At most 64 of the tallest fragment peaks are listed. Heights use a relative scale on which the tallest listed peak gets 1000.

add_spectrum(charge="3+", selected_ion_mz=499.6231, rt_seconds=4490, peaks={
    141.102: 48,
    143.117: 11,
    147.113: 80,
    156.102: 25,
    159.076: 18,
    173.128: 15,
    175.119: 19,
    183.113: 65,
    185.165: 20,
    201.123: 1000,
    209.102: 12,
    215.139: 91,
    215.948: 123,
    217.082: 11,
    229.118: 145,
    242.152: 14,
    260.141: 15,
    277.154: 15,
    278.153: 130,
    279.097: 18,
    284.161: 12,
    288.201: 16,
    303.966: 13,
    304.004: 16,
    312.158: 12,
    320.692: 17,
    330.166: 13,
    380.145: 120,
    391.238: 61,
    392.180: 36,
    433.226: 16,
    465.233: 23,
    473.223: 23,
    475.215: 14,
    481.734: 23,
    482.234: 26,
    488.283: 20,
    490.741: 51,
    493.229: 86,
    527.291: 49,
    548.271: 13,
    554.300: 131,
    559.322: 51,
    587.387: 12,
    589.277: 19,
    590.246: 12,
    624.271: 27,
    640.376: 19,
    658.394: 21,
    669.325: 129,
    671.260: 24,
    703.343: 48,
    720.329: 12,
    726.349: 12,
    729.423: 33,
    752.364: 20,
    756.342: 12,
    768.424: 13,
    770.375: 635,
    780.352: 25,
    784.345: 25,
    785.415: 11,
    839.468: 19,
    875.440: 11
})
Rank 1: RVAAELQAVAAELR
How sure: good, 90%
Other contenders: n/a
Precursor error: +0.3 ppm
Share of listed intensity explained: 7%
Backbone bonds with an ion: 8 of 13
Ions assigned:
- y1, 175.12
- y2, 288.20
- y4, 488.28
- y5, 559.32
- y6, 658.39
- y7, 729.42
- b5, 527.29
- b6, 640.38
- b6(2+), 320.69
- b7, 768.42
- b8, 839.47

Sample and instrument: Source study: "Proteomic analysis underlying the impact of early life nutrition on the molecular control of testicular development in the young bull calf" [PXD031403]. In terms of species, the sample is from Bos taurus. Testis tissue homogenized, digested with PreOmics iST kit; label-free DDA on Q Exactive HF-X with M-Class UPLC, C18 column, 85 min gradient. Sample details: material: testes parenchyma. The proteins underwent trypsin digestion. Fragmentation was done with HCD.